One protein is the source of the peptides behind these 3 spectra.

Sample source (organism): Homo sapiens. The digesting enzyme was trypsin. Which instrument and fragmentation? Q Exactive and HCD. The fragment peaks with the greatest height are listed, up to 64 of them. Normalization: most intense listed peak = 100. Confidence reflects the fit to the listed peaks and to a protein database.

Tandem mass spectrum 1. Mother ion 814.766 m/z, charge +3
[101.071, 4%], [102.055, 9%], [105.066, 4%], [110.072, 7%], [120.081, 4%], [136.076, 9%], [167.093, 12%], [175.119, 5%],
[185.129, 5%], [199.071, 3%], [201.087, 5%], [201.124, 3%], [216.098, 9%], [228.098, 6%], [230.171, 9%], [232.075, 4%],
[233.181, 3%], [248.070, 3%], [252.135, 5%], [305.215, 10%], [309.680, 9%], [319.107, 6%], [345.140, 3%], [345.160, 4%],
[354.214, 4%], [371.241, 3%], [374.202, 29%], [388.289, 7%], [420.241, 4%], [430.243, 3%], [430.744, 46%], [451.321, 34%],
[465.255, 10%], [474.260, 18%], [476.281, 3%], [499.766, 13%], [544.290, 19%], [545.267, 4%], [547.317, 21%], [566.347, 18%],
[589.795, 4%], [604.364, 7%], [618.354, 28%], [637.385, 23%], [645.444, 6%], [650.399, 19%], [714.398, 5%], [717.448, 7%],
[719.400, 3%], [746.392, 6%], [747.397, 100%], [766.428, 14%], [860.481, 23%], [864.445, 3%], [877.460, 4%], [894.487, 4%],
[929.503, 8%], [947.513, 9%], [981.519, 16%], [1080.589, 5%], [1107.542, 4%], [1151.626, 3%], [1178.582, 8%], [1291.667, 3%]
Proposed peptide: (tmtpro)-GGGAAEISC(cam)ALAVSQEADK(tmtpro)
How sure: firm, 99%
Assignments:
mz,ion
101.07,imm(Q)
102.06,imm(E)
185.13,int AL
201.09,int AE
201.12,int IS
216.10,int SQ
232.08,int C(cam)A
248.07,int SC(cam)
305.22,tag ion
319.11,int SC(cam)A
345.14,int SQE
345.16,int C(cam)AL
451.32,y1
476.28,b3
547.32,b4
566.35,y2
618.35,b5
637.39,y3
719.40,a6
747.40,b6
766.43,y4
860.48,b7
877.46,y5-NH3
894.49,y5
929.50,b8-H2O
947.51,b8
981.52,y6
1080.59,y7
1107.54,b9
1151.63,y8
1178.58,b10
1291.67,b11

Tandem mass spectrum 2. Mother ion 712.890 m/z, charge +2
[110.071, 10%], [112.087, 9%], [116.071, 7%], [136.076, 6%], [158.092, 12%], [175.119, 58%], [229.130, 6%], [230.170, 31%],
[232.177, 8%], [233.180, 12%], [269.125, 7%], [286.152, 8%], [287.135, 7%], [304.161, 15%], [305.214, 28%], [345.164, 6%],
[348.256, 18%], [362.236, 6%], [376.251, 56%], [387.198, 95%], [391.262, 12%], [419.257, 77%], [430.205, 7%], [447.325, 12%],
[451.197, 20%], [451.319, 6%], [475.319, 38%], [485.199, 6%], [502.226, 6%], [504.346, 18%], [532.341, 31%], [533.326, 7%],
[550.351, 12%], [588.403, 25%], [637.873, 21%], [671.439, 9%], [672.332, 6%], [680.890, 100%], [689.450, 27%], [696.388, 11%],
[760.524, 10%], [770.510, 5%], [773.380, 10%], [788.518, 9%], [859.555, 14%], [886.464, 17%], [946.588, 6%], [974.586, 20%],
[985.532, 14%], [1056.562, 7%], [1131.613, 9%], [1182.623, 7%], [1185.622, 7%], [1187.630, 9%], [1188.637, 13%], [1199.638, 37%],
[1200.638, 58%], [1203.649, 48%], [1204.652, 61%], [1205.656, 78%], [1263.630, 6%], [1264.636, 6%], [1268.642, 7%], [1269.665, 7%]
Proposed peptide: (tmtpro)-AVLTVADM(ox)ER
How sure: firm, 99%
Assignments:
mz,ion
112.09,imm(R-NH3)
158.09,y1-NH3
175.12,y1
286.15,y2-H2O
287.14,y2-NH3
304.16,y2
305.21,tag ion
348.26,a1
376.25,b1
387.20,y3-CH4SO
447.33,a2
451.20,y3
475.32,b2
502.23,y4-CH4SO
588.40,b3
671.44,b4-H2O
672.33,y6-CH4SO
680.89,p-CH4SO^2
689.45,b4
760.52,a5
770.51,b5-H2O
773.38,y7-CH4SO
788.52,b5
859.56,b6
886.46,y8-CH4SO
946.59,a7
974.59,b7
985.53,y9-CH4SO

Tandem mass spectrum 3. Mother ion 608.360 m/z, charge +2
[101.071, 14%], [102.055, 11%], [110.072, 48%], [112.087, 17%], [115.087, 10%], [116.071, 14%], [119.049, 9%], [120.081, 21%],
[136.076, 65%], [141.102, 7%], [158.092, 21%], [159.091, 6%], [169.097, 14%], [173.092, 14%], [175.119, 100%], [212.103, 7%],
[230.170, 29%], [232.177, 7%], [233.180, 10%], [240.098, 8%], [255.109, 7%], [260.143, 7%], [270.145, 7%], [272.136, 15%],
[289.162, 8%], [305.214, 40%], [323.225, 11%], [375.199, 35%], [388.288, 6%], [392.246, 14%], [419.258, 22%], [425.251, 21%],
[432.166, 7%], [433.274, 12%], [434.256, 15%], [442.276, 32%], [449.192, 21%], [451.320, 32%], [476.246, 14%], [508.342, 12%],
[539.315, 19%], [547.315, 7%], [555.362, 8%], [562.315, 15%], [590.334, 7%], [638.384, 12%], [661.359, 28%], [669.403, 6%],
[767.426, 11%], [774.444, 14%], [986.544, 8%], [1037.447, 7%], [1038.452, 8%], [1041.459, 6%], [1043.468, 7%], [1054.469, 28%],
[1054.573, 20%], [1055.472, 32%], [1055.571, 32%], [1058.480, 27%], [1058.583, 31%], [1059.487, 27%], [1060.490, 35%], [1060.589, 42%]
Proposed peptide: (tmtpro)-QNNLPAVR
How sure: firm, 98%
Assignments:
mz,ion
101.07,imm(Q)
112.09,imm(R-NH3)
158.09,y1-NH3
175.12,y1
305.21,tag ion
425.25,y4-NH3
433.27,b1
442.28,y4
547.32,b2
555.36,y5
661.36,b3
669.40,y6
774.44,b4

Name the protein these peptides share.
T-complex protein 1 subunit epsilon (CCT5, P48643).

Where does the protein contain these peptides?
AVLTVADMER (192-201), QNNLPAVR (316-323), GGGAAEISCALAVSQEADK (421-439).

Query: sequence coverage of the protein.
37 out of 541 residues (7%).